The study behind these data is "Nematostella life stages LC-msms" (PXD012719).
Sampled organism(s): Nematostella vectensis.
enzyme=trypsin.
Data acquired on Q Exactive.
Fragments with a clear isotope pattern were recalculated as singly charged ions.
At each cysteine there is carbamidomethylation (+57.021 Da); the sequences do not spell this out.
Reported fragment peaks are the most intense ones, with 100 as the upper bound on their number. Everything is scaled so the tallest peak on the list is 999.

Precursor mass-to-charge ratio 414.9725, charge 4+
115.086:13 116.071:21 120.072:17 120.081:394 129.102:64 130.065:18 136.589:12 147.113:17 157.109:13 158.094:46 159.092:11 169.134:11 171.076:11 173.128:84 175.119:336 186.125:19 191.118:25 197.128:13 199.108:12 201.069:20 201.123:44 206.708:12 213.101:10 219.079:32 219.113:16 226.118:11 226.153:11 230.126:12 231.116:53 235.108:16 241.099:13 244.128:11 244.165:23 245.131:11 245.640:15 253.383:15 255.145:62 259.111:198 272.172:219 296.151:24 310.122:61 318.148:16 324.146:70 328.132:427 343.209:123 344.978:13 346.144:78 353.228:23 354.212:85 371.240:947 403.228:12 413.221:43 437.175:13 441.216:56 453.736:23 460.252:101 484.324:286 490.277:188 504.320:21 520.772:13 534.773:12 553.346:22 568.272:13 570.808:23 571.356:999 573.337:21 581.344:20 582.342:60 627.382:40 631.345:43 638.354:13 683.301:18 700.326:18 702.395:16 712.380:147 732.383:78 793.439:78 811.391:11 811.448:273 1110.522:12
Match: HWMLDKLSGVFAPR (99%)
Mods: none
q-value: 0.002
From protein: 40S ribosomal protein S4 (NEMVEDRAFT_v1g173646, A7SRV8)
Protein positions: 17-30
Organism: Nematostella vectensis
Order not shown by the fragments: H1-W2, M3-L4, L7-G9
Matched peaks:
* 120.081 = immonium F
* 175.119 = y1+
* 272.172 = y2+
* 490.277 = y4+
* 343.209 = y3+
* 324.146 = b2+
* 255.145 = y2-NH3+
* 158.094 = y1-NH3+
* 296.151 = a2+
* 453.736 = b7-H2O++
* 683.301 = b5+
* 245.640 = y4++
* 437.175 = b3-H2O+
* 157.109 = y1-H2O+
* 568.272 = b4+
* 534.773 = b9++
* 136.589 = y2++
* 159.092 = immonium W
* 811.391 = b6+
* 244.128 = SGV internal
* 226.118 = SGV-H2O internal